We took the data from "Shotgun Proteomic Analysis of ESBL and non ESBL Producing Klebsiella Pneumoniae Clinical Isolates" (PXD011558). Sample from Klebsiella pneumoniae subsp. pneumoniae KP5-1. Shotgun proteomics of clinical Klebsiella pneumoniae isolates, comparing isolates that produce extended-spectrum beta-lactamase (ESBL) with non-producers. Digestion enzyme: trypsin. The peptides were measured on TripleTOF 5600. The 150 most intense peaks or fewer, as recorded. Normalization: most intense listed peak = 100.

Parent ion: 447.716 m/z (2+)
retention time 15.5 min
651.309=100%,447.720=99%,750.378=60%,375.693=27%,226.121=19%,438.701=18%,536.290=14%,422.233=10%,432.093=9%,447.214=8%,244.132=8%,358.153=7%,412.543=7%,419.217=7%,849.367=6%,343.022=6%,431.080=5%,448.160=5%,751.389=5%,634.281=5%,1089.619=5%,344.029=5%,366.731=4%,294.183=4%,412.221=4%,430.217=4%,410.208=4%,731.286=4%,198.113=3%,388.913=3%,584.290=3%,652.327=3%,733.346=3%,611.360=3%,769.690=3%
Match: GSVDNGAFK
Estimated probability: 99%
Mods: none
Molecular formula: C38H59N11O14
Monoisotopic mass: 893.4243 Da
Bond coverage: 6 of 8
Neutral mass: 893.417 Da
Order not shown by the fragments: G6-A7, F8-K9
Fragment ions: y2 (294.183), y4 (422.233), y5 (536.290), y6 (651.309), y7 (750.378), y7^2 (375.693), y8^2 (419.217), b3 (244.132), y6-17 (634.281), y7-17 (733.346), y8-18^2 (410.208), b3-18 (226.121), b8-17 (731.286), parent-18^2 (438.701), parent^2 (447.720), y7 M+1 (751.389)